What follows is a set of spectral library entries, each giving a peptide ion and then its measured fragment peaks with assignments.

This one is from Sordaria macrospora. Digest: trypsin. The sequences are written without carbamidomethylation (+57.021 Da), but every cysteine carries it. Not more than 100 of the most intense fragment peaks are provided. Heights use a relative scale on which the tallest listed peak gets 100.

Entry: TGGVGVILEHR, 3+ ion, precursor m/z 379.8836
84.045 14 imm(E-H2O)
84.081 3
86.097 86 imm(L/I)
87.055 1 internal-GG-CO
110.071 4 imm(H)
112.087 1 imm(R-NH3)
113.071 4
115.050 3 internal-GG
120.081 2
126.451 2
129.102 44 internal-GV-CO
130.086 2
131.082 25 a2
147.113 1
156.592 3 y2²⁺
157.097 17 internal-GV
159.076 26 b2
169.096 3
175.119 30 y1
181.060 2
185.165 3 internal-VI-CO
186.124 2
198.087 2 b3-H2O
199.180 5 internal-IL-CO
211.143 4
213.159 1 internal-VI
214.118 15 internal-GGV
215.139 1
216.098 14 b3
226.118 2
227.175 3 internal-IL
243.144 5
249.097 2 internal-EH-H2O
252.145 2
256.164 3 internal-VGV
258.121 3
267.107 1 internal-EH
267.181 1
268.165 4
270.144 3
270.179 7 internal-GVI
271.139 18 internal-GGVG
277.655 4 y4²⁺
278.120 1
285.192 7
287.170 7 a4
294.168 3 y2-H2O
295.151 6 y2-NH3
297.156 2 b4-H2O
312.177 60 y2
315.165 3 b4
317.172 1
325.185 2
326.182 1
327.203 1
334.197 8 y5²⁺
342.213 13
344.191 4 a5
354.176 15 b5-H2O
369.211 4
371.206 4
372.186 9 b5
398.275 1
406.183 2
423.210 5 y3-H2O
425.250 2
426.234 2
441.220 42 y3
443.257 8 a6
453.244 13 b6-H2O
467.267 1
471.254 10 b6
484.290 1
509.788 1 y10-H2O²⁺
536.289 1 y4-H2O
537.277 2 y4-NH3
554.304 100 y4
566.329 2 b7-H2O
572.332 1
584.331 1
649.371 2 y5-H2O
650.360 2 y5-NH3
667.387 91 y5
739.406 8
766.453 11 y6
806.450 2 y7-NH3
823.477 57 y7
828.308 2
Match confidence: 99%

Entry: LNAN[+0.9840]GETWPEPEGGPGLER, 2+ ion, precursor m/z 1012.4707
175.119 2 y1
228.134 5 b2
288.135 1 internal-TW
299.171 2 b3
302.098 1 internal-N[+0.9840]GE
304.161 1 y2
373.135 1 internal-AN[+0.9840]GE
385.137 1
403.144 1 internal-N[+0.9840]GET
456.174 1
470.151 1
474.185 1
553.190 1
569.279 1 y11²⁺
571.210 3
571.319 3 y5
583.238 2 b6-NH3
589.225 1
600.262 1 b6
628.341 2 y6
632.266 1
642.251 2
660.263 1
662.321 2 y12²⁺
666.272 2
683.299 1 b7-H2O
684.283 2 b7-NH3
685.363 9 y7
701.310 2 b7
739.267 2
757.282 1
824.358 2
842.368 2
852.351 3
859.400 1
869.377 3 b8-H2O
870.364 2 b8-NH3
887.385 3 b8
911.458 33 y9
963.440 1
1040.495 5 y10
1119.543 2 y11-H2O
1120.532 1 y11-NH3
1137.552 100 y11
1323.631 17 y12
1424.677 14 y13
1553.723 3 y14
1610.742 3 y15
1725.778 6 y16
1796.806 2 y17
1920.805 1
Match confidence: 99%

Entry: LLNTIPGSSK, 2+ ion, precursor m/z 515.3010
72.081 4
74.061 1 imm(T)
84.045 2
84.081 3 imm(K-NH3)
86.097 82 imm(L/I)
87.056 3 imm(N)
110.071 3
120.081 3
129.102 5 y1-H2O
136.076 2
147.113 3 y1
155.081 2 internal-PG
175.119 3
187.143 2
188.103 2 internal-NT-CO
197.129 2
197.337 2
198.087 4 internal-NT-H2O
199.180 67 a2
216.097 6 internal-NT
227.175 22 b2
228.134 4 internal-LN
234.144 3 y2
242.113 2 internal-PGS
283.175 1
301.814 4
311.134 3
311.171 6 internal-LNT-H2O
321.177 2 y3
329.144 2 internal-PGSS
329.182 5 internal-LNT
341.218 4 b3
347.156 4
378.197 3 y4
393.210 1 y8-H2O²⁺
397.244 1
424.256 5 b4-H2O
442.264 3 b4
457.241 11 y5-H2O
475.250 100 y5
588.335 12 y6
668.337 1
689.384 9 y7
785.416 5 y8-H2O
786.404 7 y8-NH3
803.428 33 y8
898.492 1 y9-H2O
916.508 3 y9
Match confidence: 99%